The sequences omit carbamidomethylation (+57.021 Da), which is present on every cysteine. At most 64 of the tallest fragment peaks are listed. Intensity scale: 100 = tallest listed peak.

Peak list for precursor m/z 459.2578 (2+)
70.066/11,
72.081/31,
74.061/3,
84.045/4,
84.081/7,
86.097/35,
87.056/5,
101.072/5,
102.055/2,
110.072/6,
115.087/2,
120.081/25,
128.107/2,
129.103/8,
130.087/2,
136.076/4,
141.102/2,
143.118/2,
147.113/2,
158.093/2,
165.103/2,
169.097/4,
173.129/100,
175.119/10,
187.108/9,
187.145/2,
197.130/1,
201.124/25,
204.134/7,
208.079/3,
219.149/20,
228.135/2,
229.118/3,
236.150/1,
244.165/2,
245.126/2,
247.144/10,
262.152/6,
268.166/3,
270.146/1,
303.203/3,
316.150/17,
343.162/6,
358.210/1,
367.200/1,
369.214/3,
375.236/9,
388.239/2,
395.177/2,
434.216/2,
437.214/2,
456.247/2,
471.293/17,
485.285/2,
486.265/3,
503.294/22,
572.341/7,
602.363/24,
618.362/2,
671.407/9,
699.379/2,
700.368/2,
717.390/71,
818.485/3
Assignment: SLDVQISR
Certainty: 98%
Formula: C38H68N12O14 | Monoisotopic mass: 916.4978 Da | Cleavages seen: 6 of 7
Peak identities: [(72.081, "imm V"), (84.045, "imm Q-NH3"), (86.097, "imm L/I"), (101.072, "imm Q"), (158.093, "y1-NH3"), (173.129, "a2"), (175.119, "y1"), (201.124, "b2"), (228.135, "internal-VQ"), (229.118, "internal-LD"), (245.126, "y2-NH3"), (262.152, "y2"), (316.150, "b3"), (343.162, "internal-DVQ"), (358.210, "y3-NH3"), (375.236, "y3"), (456.247, "internal-LDVQ"), (485.285, "y4-H2O"), (486.265, "y4-NH3"), (503.294, "y4"), (602.363, "y5"), (699.379, "y6-H2O"), (700.368, "y6-NH3"), (717.390, "y6")]

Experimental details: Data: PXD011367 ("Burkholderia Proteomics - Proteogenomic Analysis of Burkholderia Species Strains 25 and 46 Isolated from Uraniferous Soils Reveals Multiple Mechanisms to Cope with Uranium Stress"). The biological source of the sample is Burkholderia sp. H5.7(2011). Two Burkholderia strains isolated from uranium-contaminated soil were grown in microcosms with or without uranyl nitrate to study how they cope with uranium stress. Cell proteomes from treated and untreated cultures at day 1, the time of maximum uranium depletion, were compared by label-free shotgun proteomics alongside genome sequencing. Sample details: strain: SRS-46; genome: SAMN08567954; material: cells; treatment: uranyl nitrate; dose: 1000 µM uranium; time: 1 day; medium: 4 M medium with 0.04% yeast extract. Digestion protease: trypsin. MS used: Q Exactive.